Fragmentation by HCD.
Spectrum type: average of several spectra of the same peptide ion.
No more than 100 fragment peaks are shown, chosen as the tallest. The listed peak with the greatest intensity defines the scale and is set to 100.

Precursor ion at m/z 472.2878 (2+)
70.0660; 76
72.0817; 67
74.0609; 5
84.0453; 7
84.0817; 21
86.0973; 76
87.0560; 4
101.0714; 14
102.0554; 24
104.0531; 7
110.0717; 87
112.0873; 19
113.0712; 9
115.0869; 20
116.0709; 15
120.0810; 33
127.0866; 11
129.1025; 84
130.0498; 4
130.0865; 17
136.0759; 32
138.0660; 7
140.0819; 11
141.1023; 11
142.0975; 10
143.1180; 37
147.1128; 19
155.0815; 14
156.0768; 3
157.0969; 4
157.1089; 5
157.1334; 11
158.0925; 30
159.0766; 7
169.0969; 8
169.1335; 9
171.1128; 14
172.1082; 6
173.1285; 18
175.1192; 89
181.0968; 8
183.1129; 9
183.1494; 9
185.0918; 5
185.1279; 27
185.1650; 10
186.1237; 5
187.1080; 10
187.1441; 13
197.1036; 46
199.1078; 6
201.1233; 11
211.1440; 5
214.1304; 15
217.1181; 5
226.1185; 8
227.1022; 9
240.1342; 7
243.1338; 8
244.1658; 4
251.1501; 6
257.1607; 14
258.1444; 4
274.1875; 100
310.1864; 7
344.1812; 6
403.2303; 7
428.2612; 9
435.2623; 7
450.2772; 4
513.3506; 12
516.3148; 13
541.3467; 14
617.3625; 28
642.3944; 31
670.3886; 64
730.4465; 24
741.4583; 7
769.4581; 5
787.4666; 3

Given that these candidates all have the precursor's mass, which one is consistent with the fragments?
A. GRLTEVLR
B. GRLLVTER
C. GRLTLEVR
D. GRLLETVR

Answer: C
b and y ions matched in the spectrum: 7 for A, 5 for B, 11 for C and 7 for D.

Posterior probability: 0.99
Marked peaks:
ion	m/z
imm. V	72.0817
imm. T	74.0609
imm. E-18	84.0453
imm. L/I	86.0973
imm. E	102.0554
imm. R-17	112.0873
y1-18	157.1089
y1-17	158.0925
y1	175.1192
b2-17	197.1036
b2	214.1304
int LE	243.1338
y2-17	257.1607
y2	274.1875
b3-17	310.1864
int TLE	344.1812
y3	403.2303
b4	428.2612
y7-17^2+	435.2623
a5	513.3506
y4	516.3148
b5	541.3467
y5	617.3625
a6	642.3944
b6	670.3886
y6	730.4465
a7	741.4583
b7	769.4581